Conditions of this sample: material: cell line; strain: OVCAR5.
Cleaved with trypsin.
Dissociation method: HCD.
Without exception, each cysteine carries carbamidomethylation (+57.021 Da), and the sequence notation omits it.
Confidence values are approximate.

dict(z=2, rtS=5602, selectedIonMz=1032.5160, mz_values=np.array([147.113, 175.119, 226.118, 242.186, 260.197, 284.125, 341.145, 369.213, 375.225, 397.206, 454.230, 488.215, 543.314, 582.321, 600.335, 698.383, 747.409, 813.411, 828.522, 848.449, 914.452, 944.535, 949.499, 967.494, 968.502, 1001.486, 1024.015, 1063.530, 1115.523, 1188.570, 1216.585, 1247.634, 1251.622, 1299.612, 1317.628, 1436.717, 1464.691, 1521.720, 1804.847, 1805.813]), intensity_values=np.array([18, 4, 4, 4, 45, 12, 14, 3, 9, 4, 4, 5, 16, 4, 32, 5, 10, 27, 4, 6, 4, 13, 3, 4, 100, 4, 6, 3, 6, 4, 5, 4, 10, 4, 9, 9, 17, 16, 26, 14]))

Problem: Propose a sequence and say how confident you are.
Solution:
* AVLREEDTSNTTFGPADLK, confident

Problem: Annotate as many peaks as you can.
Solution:
| m/z | ion |
|---|---|
| 260.197 | y2 |
| 600.335 | y6 |
| 813.411 | b7 |
| 1804.847 | b17 |
| 147.113 | y1 |
| 1464.691 | b13 |
| 543.314 | y5 |
| 1521.720 | b14 |
| 341.145 | int GPAD |
| 284.125 | int PAD |
| 1251.622 | y12 |
| 747.409 | y7 |
| 1317.628 | b12 |
| 375.225 | y3 |
| 1115.523 | b10 |
| 1024.015 | parent-17(2+) |
| 848.449 | y8 |
| 698.383 | b6 |
| 1216.585 | b11 |
| 582.321 | y6-18 |
| 242.186 | y2-18 |
| 1299.612 | b12-18 |
| 914.452 | b8 |
| 397.206 | int PADL |
| 226.118 | int GPA |
| 1001.486 | b9 |
| 949.499 | y9 |
| 1063.530 | y10 |